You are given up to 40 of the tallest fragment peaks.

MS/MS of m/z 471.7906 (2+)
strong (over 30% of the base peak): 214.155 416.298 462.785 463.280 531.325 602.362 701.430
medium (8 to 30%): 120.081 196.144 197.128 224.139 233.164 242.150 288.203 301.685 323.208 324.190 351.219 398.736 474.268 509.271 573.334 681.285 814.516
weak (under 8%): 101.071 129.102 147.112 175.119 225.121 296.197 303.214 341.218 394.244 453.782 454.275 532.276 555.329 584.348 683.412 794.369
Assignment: QLVADLRK [0.99]
PTMs: none | Formula: C41H75N13O12 | Precursor error: +0.9 ppm | Bonds covered: 7 of 7 | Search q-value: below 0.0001 | Protein match: Type II toxin-antitoxin system HicA family toxin (Amuc_1362, B2UKR3) | Protein positions: 7-14 | Protein's organism: Akkermansia muciniphila
Explained peaks: a1 = 101.071 | y1-H2O = 129.102 | y1 = 147.112 | a2 = 214.155 | b2-H2O = 224.139 | b2-NH3 = 225.121 | b2 = 242.150 | y5²⁺ = 301.685 | y2 = 303.214 | b3-H2O = 323.208 | b3-NH3 = 324.190 | b3 = 341.218 | y6²⁺ = 351.219 | b4-H2O = 394.244 | b7²⁺ = 398.736 | y3 = 416.298 | parent-H2O²⁺ = 462.785 | parent-NH3²⁺ = 463.280 | b5-H2O = 509.271 | y4 = 531.325 | y5-H2O = 584.348 | y5 = 602.362 | y6 = 701.430 | y7 = 814.516

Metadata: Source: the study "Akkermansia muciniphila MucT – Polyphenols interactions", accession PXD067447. Sample source (organism): Akkermansia muciniphila ATCC BAA-835. Experimental condition: strain: MucT (ATCC BAA-835); material: cells; medium: basal medium; treatment: vehicle control; time: 21 h. Digest: trypsin. The instrument in this experiment was Orbitrap Exploris 480; ions were fragmented by HCD.